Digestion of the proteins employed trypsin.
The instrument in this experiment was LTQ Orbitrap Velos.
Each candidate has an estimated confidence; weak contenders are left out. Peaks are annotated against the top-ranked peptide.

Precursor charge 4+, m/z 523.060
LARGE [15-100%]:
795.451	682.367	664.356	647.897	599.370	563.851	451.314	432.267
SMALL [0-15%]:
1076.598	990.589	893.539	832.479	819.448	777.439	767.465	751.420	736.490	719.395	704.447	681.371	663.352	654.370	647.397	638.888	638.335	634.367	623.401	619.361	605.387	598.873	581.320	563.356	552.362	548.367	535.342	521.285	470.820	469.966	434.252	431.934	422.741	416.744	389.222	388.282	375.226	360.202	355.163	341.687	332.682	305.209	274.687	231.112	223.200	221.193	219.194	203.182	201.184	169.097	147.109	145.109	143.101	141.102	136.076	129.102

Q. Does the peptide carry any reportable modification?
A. Yes (an iTRAQ 8-plex tag on the N-terminus, an iTRAQ 8-plex tag on K10 and an iTRAQ 8-plex tag on K11).

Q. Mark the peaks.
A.
ion	m/z
y_1 +K[iTRAQ8plex]	451.314
y_3²⁺ +GK[iTRAQ8plex]	470.820
y_4²⁺ +E	535.342
y_5²⁺ +G	563.851
y_6²⁺ +A	599.370
y_7²⁺ +P	647.897
y_7³⁺	432.267
y_8³⁺ +L	469.966
b_1 +[iTRAQ8plex]-E	434.252
b_2 +F	581.320
b_3 +T	682.367
b_4 +L	795.451
y_7-H2O²⁺	638.888
b_3-H2O	664.356
b_4-H2O	777.439
a_3	654.370
int. PA-CO	141.102
int. PA	169.097
whole tag	305.209

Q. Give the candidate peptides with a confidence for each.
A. {"[iTRAQ8plex]-EFTLPAGEGK[iTRAQ8plex]K[iTRAQ8plex]": "good"}

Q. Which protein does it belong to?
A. NAD-dependent epimerase/dehydratase domain-containing protein (PTTT1_LOCUS29762, A0A8J9TFB8), residues 5 to 15.